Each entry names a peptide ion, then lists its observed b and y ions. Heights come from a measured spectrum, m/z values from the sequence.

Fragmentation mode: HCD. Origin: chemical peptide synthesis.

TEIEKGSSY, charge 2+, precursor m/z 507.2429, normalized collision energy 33
[182.0812]=41 <y1>
[231.0975]=98 <b2>
[269.1132]=22 <y2>
[344.1816]=5 <b3>
[392.1978]=3 <y7^2>
[413.1667]=1 <y4>
[473.2242]=2 <b4>
[541.2617]=57 <y5>
[658.3406]=2 <b6>
[670.3043]=50 <y6>
[745.3727]=4 <b7>
[783.3883]=100 <y7>
[832.4047]=3 <b8>
[912.4309]=10 <y8>

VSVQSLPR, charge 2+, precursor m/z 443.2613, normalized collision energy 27
[175.1190]=3 <y1>
[187.1077]=38 <b2>
[272.1717]=21 <y2>
[286.1761]=3 <b3>
[300.6768]=13 <y5^2>
[350.2110]=21 <y6^2>
[385.2558]=10 <y3>
[393.7271]=3 <y7^2>
[414.2347]=2 <b4>
[472.2878]=84 <y4>
[600.3464]=100 <y5>
[699.4148]=50 <y6>
[786.4468]=57 <y7>

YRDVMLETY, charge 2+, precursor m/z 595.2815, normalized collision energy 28
[182.0812]=47 <y1>
[283.1288]=57 <y2>
[320.1717]=1 <b2>
[389.6995]=2 <b6^2>
[412.1714]=2 <y3>
[435.1987]=2 <b3>
[454.2207]=3 <b7^2>
[504.7446]=7 <b8^2>
[534.2671]=6 <b4>
[665.3076]=29 <b5>
[778.3916]=47 <b6>
[907.4342]=100 <b7>
[1008.4819]=31 <b8>

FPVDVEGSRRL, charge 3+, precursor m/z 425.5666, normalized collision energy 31
[132.1019]=1 <y1>
[245.1284]=3 <b2>
[288.2030]=1 <y2>
[294.6824]=14 <y5^2>
[359.2037]=1 <y6^2>
[408.7379]=48 <y7^2>
[466.2514]=69 <y8^2>
[515.7856]=100 <y9^2>
[564.3120]=70 <y10^2>
[588.3576]=2 <y5>
[931.4955]=3 <y8>

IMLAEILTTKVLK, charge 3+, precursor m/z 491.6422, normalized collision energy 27
[147.1128]=5 <y1>
[245.1318]=29 <b2>
[260.1969]=3 <y2>
[345.2314]=2 <y6^2>
[358.2159]=3 <b3>
[359.2653]=3 <y3>
[401.7735]=2 <y7^2>
[458.3155]=6 <y8^2>
[487.3603]=2 <y4>
[522.8368]=12 <y9^2>
[558.3553]=31 <y10^2>
[588.4079]=6 <y5>
[614.8974]=100 <y11^2>
[671.3796]=3 <b6>
[680.4176]=46 <y12^2>
[689.4556]=23 <y6>
[802.5397]=24 <y7>
[915.6237]=12 <y8>
[1044.6664]=7 <y9>
[1115.7035]=6 <y10>

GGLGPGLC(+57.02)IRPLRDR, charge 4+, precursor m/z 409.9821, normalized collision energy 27
[115.0502]=1 <b2>
[175.1190]=7 <y1>
[228.1343]=4 <b3>
[285.1557]=3 <b4>
[419.2399]=7 <y10^3>
[446.2470]=8 <y3>
[451.5908]=50 <y11^3>
[470.5980]=100 <y12^3>
[508.2927]=2 <y13^3>
[543.3035]=3 <y8^2>
[599.8455]=2 <y9^2>
[628.3562]=10 <y10^2>

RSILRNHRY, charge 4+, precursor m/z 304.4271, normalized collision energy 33
[182.0812]=9 <y1>
[238.1242]=19 <y3^2>
[244.1404]=100 <b2>
[313.7085]=27 <b5^2>
[338.1823]=53 <y2>
[357.2245]=28 <b3>
[370.7299]=14 <b6^2>
[373.1963]=22 <y5^2>
[429.7383]=56 <y6^2>
[470.3085]=21 <b4>
[475.2412]=27 <y3>
[589.2841]=31 <y4>

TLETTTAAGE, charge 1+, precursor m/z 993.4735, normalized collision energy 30
[148.0604]=12 <y1>
[205.0819]=20 <y2>
[215.1390]=99 <b2>
[276.1190]=42 <y3>
[344.1816]=100 <b3>
[347.1561]=26 <y4>
[445.2293]=70 <b4>
[448.2038]=43 <y5>
[546.2770]=10 <b5>
[647.3246]=15 <b6>
[718.3618]=20 <b7>
[789.3989]=17 <b8>

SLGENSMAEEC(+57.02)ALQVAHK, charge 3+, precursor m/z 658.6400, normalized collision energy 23
[201.1234]=21 <b2>
[258.1448]=3 <b3>
[284.1717]=1 <y2>
[355.2088]=2 <y3>
[387.1874]=3 <b4>
[454.2773]=1 <y4>
[582.3358]=2 <y5>
[592.7900]=1 <y10^2>
[628.3086]=5 <y11^2>
[693.8289]=6 <y12^2>
[695.4199]=1 <y6>
[737.3448]=8 <y13^2>
[766.4570]=1 <y7>
[794.3663]=16 <y14^2>
[858.8876]=5 <y15^2>
[887.3984]=100 <y16^2>
[926.4877]=1 <y8>
[1055.5303]=1 <y9>
[1184.5729]=1 <y10>
[1255.6100]=1 <y11>